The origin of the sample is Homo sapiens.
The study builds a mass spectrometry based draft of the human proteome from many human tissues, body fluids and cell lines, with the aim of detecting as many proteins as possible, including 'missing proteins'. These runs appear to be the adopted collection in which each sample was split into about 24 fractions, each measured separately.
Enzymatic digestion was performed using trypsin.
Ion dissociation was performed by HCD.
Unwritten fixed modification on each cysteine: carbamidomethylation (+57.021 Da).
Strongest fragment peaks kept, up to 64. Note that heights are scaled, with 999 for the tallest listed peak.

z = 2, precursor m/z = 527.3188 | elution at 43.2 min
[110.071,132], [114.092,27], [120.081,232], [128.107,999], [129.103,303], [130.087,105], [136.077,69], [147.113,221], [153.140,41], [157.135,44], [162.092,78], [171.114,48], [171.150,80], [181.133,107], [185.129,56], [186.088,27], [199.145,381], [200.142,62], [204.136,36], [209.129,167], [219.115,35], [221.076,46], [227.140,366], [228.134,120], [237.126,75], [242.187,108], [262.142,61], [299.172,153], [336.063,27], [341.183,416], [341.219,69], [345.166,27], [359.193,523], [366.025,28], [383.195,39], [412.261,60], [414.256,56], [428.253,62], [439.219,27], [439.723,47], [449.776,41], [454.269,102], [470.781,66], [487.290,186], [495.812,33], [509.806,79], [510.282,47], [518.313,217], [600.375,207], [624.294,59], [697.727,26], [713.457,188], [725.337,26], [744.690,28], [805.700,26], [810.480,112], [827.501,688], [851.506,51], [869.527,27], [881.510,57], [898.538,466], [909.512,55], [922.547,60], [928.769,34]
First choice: (ac)-IANLLKPDK
P(correct): 99%
Error: +0.0 ppm | Intensity explained: 76% | From protein: Retinol-binding protein 1 (RBP1, P09455) | Location: 33-41 | Precursor neutral mass: 1052.623 Da
Identified fragments:
[110.071,132] (none), [114.092,27] (none), [120.081,232] (none), [128.107,999] (a1), [129.103,303] (y1-18), [130.087,105] (y1-17), [136.077,69] (none), [147.113,221] (y1), [153.140,41] (none), [157.135,44] (none), [162.092,78] (none), [171.114,48] (none), [171.150,80] (none), [181.133,107] (none), [185.129,56] (none), [186.088,27] (int. AN), [199.145,381] (a2), [200.142,62] (int. NL-28), [204.136,36] (none), [209.129,167] (b2-18), [219.115,35] (none), [221.076,46] (none), [227.140,366] (b2), [228.134,120] (int. NL), [237.126,75] (none), [242.187,108] (int. LK), [262.142,61] (y2), [299.172,153] (int. ANL), [336.063,27] (none), [341.183,416] (b3), [341.219,69] (int. NLL), [345.166,27] (none), [359.193,523] (y3), [366.025,28] (none), [383.195,39] (none), [412.261,60] (none), [414.256,56] (y7^2), [428.253,62] (none), [439.219,27] (none), [439.723,47] (none), [449.776,41] (y8^2), [454.269,102] (b4), [470.781,66] (none), [487.290,186] (y4), [495.812,33] (none), [509.806,79] (none), [510.282,47] (none), [518.313,217] (prec-18^2), [600.375,207] (y5), [624.294,59] (none), [697.727,26] (none), [713.457,188] (y6), [725.337,26] (none), [744.690,28] (none), [805.700,26] (none), [810.480,112] (y7-17), [827.501,688] (y7), [851.506,51] (none), [869.527,27] (none), [881.510,57] (y8-17), [898.538,466] (y8), [909.512,55] (none), [922.547,60] (none), [928.769,34] (none)